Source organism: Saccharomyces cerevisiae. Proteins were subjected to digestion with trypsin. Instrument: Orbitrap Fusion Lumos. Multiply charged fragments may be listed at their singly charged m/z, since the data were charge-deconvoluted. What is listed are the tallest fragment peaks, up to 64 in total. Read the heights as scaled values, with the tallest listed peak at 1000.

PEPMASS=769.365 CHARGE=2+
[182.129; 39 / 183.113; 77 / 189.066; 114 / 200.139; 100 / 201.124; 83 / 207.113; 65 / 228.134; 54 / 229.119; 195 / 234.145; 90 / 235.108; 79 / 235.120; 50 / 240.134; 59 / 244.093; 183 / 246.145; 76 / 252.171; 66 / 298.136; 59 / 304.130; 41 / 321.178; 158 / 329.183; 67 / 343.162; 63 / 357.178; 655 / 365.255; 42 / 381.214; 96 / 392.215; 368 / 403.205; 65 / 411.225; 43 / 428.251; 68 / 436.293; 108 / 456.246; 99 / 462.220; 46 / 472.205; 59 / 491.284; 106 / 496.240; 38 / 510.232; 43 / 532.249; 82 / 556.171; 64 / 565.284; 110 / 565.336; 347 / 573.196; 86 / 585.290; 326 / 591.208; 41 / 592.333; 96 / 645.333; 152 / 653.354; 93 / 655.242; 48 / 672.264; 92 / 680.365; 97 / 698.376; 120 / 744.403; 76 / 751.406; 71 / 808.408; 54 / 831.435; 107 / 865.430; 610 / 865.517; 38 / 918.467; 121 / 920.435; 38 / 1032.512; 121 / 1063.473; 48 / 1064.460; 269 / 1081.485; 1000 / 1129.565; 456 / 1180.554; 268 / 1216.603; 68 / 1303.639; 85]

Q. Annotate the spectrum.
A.
207.11: a2+
235.11: b2+
304.13: b3-H2O+
403.21: y3+
532.25: y4+
565.28: y10++
645.33: y5+
744.40: y6+
831.44: y7+
918.47: y8+
1032.51: y9+
1129.57: y10+
1216.60: y11+
1303.64: y12+

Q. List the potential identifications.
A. FSSSPNSSVLENNR
Estimated confidence: confident, 99%

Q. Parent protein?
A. Repressor ROX1 (ROX1, P25042), residues 264 to 277.